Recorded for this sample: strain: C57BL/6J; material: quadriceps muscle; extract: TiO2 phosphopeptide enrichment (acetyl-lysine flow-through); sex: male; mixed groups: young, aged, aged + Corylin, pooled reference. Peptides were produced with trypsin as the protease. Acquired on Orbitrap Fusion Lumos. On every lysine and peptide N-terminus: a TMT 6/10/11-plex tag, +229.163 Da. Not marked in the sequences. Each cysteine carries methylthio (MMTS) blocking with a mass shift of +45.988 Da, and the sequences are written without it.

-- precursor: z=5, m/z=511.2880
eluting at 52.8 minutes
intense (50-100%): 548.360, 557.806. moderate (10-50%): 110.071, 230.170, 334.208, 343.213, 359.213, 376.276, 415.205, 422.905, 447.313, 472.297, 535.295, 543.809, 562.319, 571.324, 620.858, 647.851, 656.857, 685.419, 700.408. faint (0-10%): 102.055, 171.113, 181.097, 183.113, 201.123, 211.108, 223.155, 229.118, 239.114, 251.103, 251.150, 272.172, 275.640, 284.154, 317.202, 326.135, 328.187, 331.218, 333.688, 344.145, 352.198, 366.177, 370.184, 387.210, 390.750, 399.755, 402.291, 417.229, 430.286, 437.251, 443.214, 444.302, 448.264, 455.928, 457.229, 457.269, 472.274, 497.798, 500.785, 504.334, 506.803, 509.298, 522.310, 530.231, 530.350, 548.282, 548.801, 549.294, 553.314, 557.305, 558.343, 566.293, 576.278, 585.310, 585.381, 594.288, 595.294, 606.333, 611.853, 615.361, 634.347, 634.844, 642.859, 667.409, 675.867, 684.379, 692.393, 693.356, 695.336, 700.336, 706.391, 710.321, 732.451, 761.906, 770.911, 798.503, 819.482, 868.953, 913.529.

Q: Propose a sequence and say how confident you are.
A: {"EILDSRGNPTVEVDLHTAK": "99%"}

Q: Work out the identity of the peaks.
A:
102.055,imm. E
110.071,imm. H
183.113,TV-H2O internal
201.123,TV internal
223.155,LH-CO internal
229.118,LD internal
230.170,intact tag
239.114,HT internal
251.150,LH internal
326.135,EVD-H2O internal
328.187,VEV internal
331.218,a1+
334.208,y4-H2O++
343.213,y4++
344.145,EVD internal
352.198,LHT internal
359.213,b1+
366.177,DLH internal
376.276,y1+
390.750,y5-H2O++
399.755,y5++
415.205,SRGN internal
430.286,y2-NH3+
443.214,VEVD internal
444.302,a2+
447.313,y2+
448.264,y6-H2O++
457.229,EVDL internal
457.269,y6++
472.274,b6++
472.297,b2+
497.798,y7-H2O++
500.785,b7++
506.803,y7++
530.350,y3-H2O+
548.360,y3+
548.801,b8-H2O++
549.294,b8-NH3++
557.806,b8++
562.319,y8-H2O++
571.324,y8++
585.381,b3+
606.333,b9++
611.853,y9-H2O++
620.858,y9++
647.851,b10-H2O++
656.857,b10++
667.409,y4-H2O+
685.419,y4+
700.408,b4+
706.391,b11++
761.906,b12-H2O++
770.911,b12++
798.503,y5+
868.953,b14-H2O++
913.529,y6+

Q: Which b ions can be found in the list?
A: b1, b2, b3, b4, b6, b7, b8, b9, b10, b11 and b12.

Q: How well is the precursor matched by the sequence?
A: Calc. m/z 511.2875, error +1.0 ppm.